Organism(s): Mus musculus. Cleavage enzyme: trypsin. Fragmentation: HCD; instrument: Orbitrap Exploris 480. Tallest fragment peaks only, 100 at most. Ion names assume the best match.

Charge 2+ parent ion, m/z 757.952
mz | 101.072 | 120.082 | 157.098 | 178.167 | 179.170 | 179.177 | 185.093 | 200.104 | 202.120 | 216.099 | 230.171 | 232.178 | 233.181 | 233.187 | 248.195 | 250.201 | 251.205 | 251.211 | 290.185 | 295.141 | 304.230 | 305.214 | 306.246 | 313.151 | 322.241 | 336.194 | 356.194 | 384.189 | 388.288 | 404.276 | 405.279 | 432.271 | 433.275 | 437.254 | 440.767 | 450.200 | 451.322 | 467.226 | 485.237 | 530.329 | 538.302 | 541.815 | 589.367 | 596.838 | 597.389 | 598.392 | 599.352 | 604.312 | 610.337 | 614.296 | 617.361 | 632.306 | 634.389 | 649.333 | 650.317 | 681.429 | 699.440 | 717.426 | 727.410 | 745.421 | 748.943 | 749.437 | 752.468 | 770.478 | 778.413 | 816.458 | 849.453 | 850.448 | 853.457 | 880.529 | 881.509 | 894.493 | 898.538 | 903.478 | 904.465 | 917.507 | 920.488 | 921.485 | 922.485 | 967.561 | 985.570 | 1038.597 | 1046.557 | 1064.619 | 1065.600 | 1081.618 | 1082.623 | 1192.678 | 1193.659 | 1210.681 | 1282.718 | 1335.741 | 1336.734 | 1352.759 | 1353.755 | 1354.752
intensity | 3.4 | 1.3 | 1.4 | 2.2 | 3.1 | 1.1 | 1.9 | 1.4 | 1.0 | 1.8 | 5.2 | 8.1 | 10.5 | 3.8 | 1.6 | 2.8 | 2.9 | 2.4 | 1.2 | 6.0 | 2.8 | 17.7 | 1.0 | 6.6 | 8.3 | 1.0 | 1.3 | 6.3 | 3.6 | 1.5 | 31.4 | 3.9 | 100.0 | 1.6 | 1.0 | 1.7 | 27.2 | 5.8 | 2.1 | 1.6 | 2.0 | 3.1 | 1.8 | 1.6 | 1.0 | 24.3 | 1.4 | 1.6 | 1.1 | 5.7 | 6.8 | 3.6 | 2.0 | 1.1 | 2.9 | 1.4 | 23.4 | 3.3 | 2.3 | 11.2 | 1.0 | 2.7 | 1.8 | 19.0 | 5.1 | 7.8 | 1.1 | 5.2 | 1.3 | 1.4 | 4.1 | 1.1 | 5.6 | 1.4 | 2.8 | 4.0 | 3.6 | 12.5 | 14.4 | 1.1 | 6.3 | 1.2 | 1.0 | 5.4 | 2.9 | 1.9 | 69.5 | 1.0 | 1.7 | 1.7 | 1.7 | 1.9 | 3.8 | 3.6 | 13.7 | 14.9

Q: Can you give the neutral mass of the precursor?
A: The expression (m/z − 1.00728) × 2 evaluates to 1513.889 Da.

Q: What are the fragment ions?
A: 451.322: y1 +K(tmtpro), 598.392: y2 +F, 699.440: y3 +T, 770.478: y4 +A, 898.538: y5 +Q, 985.570: y6 +S, 1082.623: y7 +P, 541.815: y7 2+, 433.275: b1 +(tmtpro)-Q, 530.329: b2 +P, 617.361: b3 +S, 745.421: b4 +Q, 816.458: b5 +A, 917.507: b6 +T, 681.429: y3-H2O, 752.468: y4-H2O, 880.529: y5-H2O, 881.509: y5-NH3, 440.767: y5-H2O 2+, 967.561: y6-H2O, 1064.619: y7-H2O, 1065.600: y7-NH3, 599.352: b3-H2O, 727.410: b4-H2O, 1046.557: b7-H2O, 405.279: a1, 589.367: a3, 717.426: a4, 748.943: precursor-H2O 2+, 749.437: precursor-NH3 2+, 157.098: internal PS-CO, 185.093: internal PS, 200.104: internal QA, 216.099: internal SQ, 295.141: internal PSQ-H2O, 313.151: internal PSQ, 384.189: internal PSQA, 485.237: internal PSQAT, 632.306: internal PSQATF, 101.072: Q immonium, 120.082: F immonium, 305.214: tag ion

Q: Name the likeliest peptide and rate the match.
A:
- (tmtpro)-QPSQATFK(tmtpro)	secure

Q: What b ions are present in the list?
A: b1, b2, b3, b4, b5 and b6.

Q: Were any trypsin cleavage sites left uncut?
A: None were missed.